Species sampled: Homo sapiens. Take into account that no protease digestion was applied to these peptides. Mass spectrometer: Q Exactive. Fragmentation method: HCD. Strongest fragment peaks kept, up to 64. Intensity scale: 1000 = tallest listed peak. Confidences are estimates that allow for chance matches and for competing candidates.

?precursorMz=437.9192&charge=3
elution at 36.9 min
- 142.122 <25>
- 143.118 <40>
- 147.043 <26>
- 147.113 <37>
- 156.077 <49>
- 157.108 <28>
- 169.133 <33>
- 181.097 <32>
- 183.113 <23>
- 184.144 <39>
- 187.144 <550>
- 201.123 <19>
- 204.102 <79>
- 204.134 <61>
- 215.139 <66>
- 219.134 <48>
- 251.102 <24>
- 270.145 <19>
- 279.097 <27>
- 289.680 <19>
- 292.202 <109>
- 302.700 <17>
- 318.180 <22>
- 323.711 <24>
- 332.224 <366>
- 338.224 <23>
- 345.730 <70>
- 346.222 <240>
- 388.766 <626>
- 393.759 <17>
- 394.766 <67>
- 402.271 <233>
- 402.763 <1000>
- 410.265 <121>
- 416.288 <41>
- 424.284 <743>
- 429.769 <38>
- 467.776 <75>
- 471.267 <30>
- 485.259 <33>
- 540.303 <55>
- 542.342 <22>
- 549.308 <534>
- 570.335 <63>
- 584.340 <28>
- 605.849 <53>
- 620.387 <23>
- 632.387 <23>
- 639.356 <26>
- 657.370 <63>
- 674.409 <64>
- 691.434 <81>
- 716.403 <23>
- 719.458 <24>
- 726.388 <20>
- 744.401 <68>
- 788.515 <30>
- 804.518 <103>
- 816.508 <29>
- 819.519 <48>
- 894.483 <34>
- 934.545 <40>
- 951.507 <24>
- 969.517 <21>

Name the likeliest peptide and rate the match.
TIYDAKRFIGK
Conf.: 0.98

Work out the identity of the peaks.
147.113  y1
187.144  a2
204.134  y2
215.139  b2
318.180  int(FIG)
410.265  y7^2
467.776  y8^2
471.267  int(DAKR)
540.303  y9-18^2
549.308  y9^2
605.849  y10^2
620.387  y5
819.519  y7
934.545  y8

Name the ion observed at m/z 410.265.
mz=410.265; ion=y7^2; description=the last 7 residues (AKRFIGK), charge 2+

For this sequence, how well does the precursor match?
The calculated m/z equals 437.9188; accordingly, the error equals +0.8 ppm.

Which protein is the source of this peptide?
Heat shock 70 kDa protein 13 (HSPA13, P48723), residues 95 to 105.